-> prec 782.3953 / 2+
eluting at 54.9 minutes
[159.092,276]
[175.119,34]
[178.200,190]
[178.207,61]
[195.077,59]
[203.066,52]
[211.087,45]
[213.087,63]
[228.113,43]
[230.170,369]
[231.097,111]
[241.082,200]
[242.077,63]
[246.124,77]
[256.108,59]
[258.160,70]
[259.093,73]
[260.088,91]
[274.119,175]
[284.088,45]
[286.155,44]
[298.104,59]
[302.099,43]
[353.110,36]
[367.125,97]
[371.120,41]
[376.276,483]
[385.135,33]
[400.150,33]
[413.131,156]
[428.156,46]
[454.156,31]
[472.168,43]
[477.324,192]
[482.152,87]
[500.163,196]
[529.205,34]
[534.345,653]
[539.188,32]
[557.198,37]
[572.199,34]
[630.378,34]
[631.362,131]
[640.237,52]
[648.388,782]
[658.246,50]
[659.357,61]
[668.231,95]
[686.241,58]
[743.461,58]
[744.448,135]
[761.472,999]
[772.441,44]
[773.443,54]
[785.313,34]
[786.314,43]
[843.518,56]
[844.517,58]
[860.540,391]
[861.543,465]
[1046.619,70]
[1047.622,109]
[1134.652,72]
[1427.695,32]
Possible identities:
1) EEGDSWVLNGTK[TMT6plex] (confidence 0.99)
Molecular formula: C65[13C]4H107N16[15N]O24; Monoisotopic mass: 1562.7779 Da; Precursor mass error: -1.2 ppm; Protein: Short-chain specific acyl-CoA dehydrogenase, mitochondrial (Acads, Q07417); Location: 172-183; Residues the ladder does not order: G3-S5
Peaks accounted for:
| m/z | ion |
|---|---|
| 761.472 | y5 |
| 648.388 | y4 |
| 534.345 | y3 |
| 376.276 | y1 |
| 860.540 | y6 |
| 230.170 | cleaved tag |
| 159.092 | immonium W |
| 241.082 | b2-H2O |
| 500.163 | b5-H2O |
| 477.324 | y2 |
| 274.119 | internal SW |
| 413.131 | b4-H2O |
| 744.448 | y5-NH3 |
| 631.362 | y4-NH3 |
| 231.097 | a2 |
| 260.088 | internal GDS |
| 246.124 | internal SW-CO |
| 259.093 | b2 |
| 258.160 | internal WV-CO |
| 1046.619 | y7 |
| 242.077 | internal GDS-H2O |
| 298.104 | b3-H2O |
| 256.108 | internal SW-H2O |
| 844.517 | y6-NH3 iso1 |
| 686.241 | b6-H2O |
| 743.461 | y5-H2O |
| 843.518 | y6-NH3 |
| 203.066 | internal DS |
| 284.088 | internal EGD-H2O |
| 286.155 | internal WV |
| 302.099 | internal EGD |
| 785.313 | b7-H2O |
| 630.378 | y4-H2O |

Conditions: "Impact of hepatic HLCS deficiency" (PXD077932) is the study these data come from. Species: Mus musculus. Conditions of this sample: run type: fraction series; material: liver; genotype: Hlcs floxed; time: 24 h fasted; tmt mix: eGFP-injected control and iCre-injected Hlcs liver knockout; fraction: 23. Peptides were produced with trypsin as the protease. Instrument used: Orbitrap Fusion Lumos. Fragmentation used: HCD.